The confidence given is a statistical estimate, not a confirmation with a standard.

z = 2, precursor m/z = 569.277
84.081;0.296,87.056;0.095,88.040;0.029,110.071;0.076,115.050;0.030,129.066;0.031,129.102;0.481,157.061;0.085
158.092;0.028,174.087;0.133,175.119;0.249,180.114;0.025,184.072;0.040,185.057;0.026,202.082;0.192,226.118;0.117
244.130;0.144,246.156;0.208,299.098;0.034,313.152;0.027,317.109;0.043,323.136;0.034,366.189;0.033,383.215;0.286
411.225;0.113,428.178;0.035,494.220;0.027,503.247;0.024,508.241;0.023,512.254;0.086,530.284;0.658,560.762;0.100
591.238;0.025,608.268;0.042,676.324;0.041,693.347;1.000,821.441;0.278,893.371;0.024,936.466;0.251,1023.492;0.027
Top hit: NSDKYFHAR
ID confidence: confident
Mods: none
Molecular formula: C50H72N16O15
Calculated monoisotopic mass: 1136.5363 Da
Matched intensity: 84%
Order not fixed by the main ion series: none
Assignments:
84.081 imm K-NH3
87.056 a1
88.040 imm D
110.071 imm H
158.092 y1-NH3
174.087 a2
175.119 y1
184.072 b2-H2O
185.057 b2-NH3
202.082 b2
244.130 internal-DK
246.156 y2
299.098 b3-H2O
317.109 b3
366.189 y3-NH3
383.215 y3
411.225 y6++
428.178 b4-NH3
503.247 y8-H2O++
512.254 y8++
530.284 y4
560.762 parent-NH3++
591.238 b5-NH3
608.268 b5
676.324 y5-NH3
693.347 y5
821.441 y6
936.466 y7
1023.492 y8

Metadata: Peptides were generated by digestion with trypsin. What were the spectra measured on? Q Exactive Plus.